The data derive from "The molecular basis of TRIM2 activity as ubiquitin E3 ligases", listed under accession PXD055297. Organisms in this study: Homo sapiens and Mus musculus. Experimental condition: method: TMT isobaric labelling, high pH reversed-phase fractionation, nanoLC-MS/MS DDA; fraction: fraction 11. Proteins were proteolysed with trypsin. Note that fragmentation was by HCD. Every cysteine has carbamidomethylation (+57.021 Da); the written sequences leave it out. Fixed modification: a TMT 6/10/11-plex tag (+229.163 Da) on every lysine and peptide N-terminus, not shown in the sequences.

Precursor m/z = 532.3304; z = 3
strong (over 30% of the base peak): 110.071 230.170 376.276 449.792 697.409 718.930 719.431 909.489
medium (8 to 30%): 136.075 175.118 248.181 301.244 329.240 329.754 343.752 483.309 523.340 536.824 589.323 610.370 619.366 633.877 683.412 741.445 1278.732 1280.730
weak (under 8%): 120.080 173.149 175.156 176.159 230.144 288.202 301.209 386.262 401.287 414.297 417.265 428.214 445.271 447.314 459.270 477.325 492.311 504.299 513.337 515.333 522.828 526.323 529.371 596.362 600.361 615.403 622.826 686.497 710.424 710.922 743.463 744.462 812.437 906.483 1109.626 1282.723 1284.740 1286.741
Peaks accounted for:
376.276 → y1
523.340 → y2
697.409 → y4
812.437 → y5
909.489 → y6
633.877 → y7++
329.240 → b1
686.497 → b2
343.752 → b2++
449.792 → b4++
536.824 → b6++
301.244 → a1
526.323 → precursor-H2O+++
120.080 → imm. F
230.170 → tag ion
Potential peptides: {"VKPDSSFK": "high, 99%"}
Calculated monoisotopic mass: 1593.9699 Da; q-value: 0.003; Specificity: one end was not made by the enzyme